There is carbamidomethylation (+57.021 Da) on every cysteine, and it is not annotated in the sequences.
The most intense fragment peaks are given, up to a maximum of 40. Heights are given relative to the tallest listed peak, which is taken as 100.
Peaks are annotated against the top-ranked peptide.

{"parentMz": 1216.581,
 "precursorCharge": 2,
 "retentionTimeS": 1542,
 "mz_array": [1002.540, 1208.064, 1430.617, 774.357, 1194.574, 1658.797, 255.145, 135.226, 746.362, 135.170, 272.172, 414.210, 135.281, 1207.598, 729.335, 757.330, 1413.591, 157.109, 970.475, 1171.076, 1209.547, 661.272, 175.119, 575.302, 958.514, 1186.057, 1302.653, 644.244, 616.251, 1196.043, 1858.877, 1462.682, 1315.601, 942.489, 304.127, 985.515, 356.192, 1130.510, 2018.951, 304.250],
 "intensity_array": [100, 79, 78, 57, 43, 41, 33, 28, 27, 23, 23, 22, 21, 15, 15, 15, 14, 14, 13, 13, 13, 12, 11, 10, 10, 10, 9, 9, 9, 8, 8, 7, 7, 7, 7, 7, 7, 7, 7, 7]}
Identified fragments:
y9: 1002.540
parent-NH3(2+): 1208.064
b12: 1430.617
b6: 774.357
y15: 1658.797
y2-NH3: 255.145
a6: 746.362
y2: 272.172
b3: 414.210
b6-NH3: 757.330
b12-NH3: 1413.591
y1-H2O: 157.109
b8: 970.475
b5: 661.272
y1: 175.119
y5: 575.302
y12: 1302.653
b5-NH3: 644.244
y13: 1462.682
b11: 1315.601
a8: 942.489
y9-NH3: 985.515
y3-NH3: 356.192
b9: 1130.510
y18: 2018.951
Top candidate: RQECSIPVCGQDQVTVAMTPR
Assignment confidence: 99%
PTMs: only the fixed ones; Monoisotopic mass: 2431.1406 Da; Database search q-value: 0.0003; Taxon: Homo sapiens; Order not shown by the fragments: R1-E3, C4-S5, P7-V8, G10-Q11, Q13-V16, A17-T19

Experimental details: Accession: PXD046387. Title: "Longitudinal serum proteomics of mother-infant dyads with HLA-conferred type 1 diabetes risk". The sample material stems from Homo sapiens. Recorded for this sample: material: cord blood serum; clinical group: HLA-conferred type 1 diabetes risk; time: birth. Digestion enzyme: trypsin. Setup: Q Exactive HF, HCD.